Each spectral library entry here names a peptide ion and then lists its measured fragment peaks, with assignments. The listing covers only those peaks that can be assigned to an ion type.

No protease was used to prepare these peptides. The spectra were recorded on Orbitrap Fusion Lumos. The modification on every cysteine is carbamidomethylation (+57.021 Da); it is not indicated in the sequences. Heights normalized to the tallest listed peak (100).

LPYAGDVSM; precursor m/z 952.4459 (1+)
136.075: 34 immonium Y
183.149: 34 a2
211.144: 45 b2
237.090: 10 y2
244.092: 23 internal AGD
272.123: 6 internal GDV
332.159: 56 internal PYA
343.160: 12 internal AGDV
374.206: 35 b3
389.181: 24 internal PYAG
407.155: 23 internal YAGD
417.248: 12 a4
445.243: 34 b4
474.269: 9 a5
502.265: 7 b5
504.207: 100 internal PYAGD
599.280: 5 b6-H2O
603.276: 18 internal PYAGDV
617.291: 68 b6
688.365: 34 a7
716.359: 9 b7
839.359: 23 y8
Estimated probability: 99%

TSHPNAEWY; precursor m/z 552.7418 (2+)
136.075: 25 immonium Y
159.091: 55 immonium W
182.081: 39 y1
326.145: 18 b3
368.159: 12 y2
412.181: 15 internal PNAE
608.276: 17 b6
709.324: 13 a7
737.320: 100 b7
895.402: 19 a8
923.398: 31 b8
Estimated probability: 98%

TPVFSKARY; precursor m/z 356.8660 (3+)
120.081: 13 immonium F
136.075: 2 immonium Y
169.133: 33 internal PV-CO
171.112: 3 a2
197.128: 13 internal PV
199.107: 1 b2
207.112: 2 internal FS-CO
216.134: 3 internal SK
219.149: 9 internal VF-CO
235.107: 2 internal FS
247.143: 2 internal VF
321.155: 1 y2-NH3
338.181: 3 y2
344.196: 2 internal PVF
409.218: 21 y3
434.238: 1 internal FSKA
443.271: 2 internal SKAR
520.287: 4 y4-NH3
537.313: 15 y4
606.334: 4 y5-H2O
607.319: 3 y5-NH3
624.345: 57 y5
753.403: 5 y6-H2O
754.389: 7 y6-NH3
771.413: 100 y6
852.472: 2 y7-H2O
853.458: 2 y7-NH3
870.481: 37 y7
967.532: 15 y8
Estimated probability: 99%

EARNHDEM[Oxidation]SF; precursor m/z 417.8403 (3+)
110.071: 14 immonium H
120.080: 75 immonium F
166.086: 18 y1
253.116: 3 y2
304.648: 7 b5^2+
471.230: 5 b4
491.193: 5 b8-H2O^2+
534.710: 4 b9-H2O^2+
608.290: 9 b5
705.303: 44 b6-H2O
723.315: 85 b6
824.361: 23 a7
834.345: 21 b7-H2O
852.366: 100 b7
935.392: 17 b8-CH4SO
999.392: 34 b8
Estimated probability: 99%

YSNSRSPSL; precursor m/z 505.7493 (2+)
132.102: 4 y1
136.075: 78 immonium Y
223.107: 25 a2
251.102: 14 b2
316.186: 5 y3
559.321: 5 y5
608.277: 5 b5
646.350: 20 y6
667.314: 4 a6
695.308: 13 b6
742.385: 3 y7-H2O
743.369: 5 y7-NH3
760.393: 81 y7
829.415: 10 y8-H2O
830.404: 12 y8-NH3
847.424: 100 y8
851.396: 6 a8
879.393: 18 b8
1010.489: 5 parent
Estimated probability: 99%

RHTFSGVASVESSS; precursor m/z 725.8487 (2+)
175.071: 10 y2-H2O
187.108: 4 internal SV
193.081: 8 y2
280.113: 5 y3
316.149: 5 internal SVE
542.282: 7 b4
686.333: 5 b6
757.411: 12 a7
785.402: 39 b7
828.446: 7 a8
856.439: 57 b8
925.461: 100 b9-H2O
943.470: 63 b9
1014.542: 27 a10
1024.529: 33 b10-H2O
1042.538: 45 b10
1143.579: 6 a11
1153.579: 5 b11-H2O
1171.581: 79 b11
1240.603: 13 b12-H2O
1258.620: 15 b12
1327.636: 8 b13-H2O
Estimated probability: 99%